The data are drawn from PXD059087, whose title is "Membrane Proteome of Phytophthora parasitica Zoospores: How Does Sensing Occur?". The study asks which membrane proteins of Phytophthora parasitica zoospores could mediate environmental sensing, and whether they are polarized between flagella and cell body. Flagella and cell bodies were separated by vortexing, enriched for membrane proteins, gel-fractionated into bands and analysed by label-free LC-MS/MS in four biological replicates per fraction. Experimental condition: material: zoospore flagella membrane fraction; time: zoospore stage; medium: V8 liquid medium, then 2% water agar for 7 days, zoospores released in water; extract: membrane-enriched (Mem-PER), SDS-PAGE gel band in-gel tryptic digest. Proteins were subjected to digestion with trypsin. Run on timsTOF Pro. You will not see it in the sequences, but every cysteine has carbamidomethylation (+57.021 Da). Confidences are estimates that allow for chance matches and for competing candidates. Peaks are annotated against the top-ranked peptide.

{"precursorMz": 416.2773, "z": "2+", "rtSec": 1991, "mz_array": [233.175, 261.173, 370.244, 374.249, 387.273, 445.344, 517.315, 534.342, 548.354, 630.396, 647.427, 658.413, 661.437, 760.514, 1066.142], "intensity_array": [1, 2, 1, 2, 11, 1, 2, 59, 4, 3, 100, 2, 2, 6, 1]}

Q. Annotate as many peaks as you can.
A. y_3-NH3 370.244; y_3 387.273; y_4-NH3 517.315; y_4 534.342; y_5-NH3 630.396; y_5 647.427; y_6 760.514

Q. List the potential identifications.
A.
1) ALLFLVR (99%)

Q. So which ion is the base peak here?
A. The ion y_5 accounts for m/z 647.427: the last 5 residues (LFLVR), charge 1+.

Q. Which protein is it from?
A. Annexin (Annexin) Family (AM588_10000439, A0A0W8CFB9), residues 229 to 235; the same sequence is also encoded elsewhere (other genes: 10).

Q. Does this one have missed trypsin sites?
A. None were missed.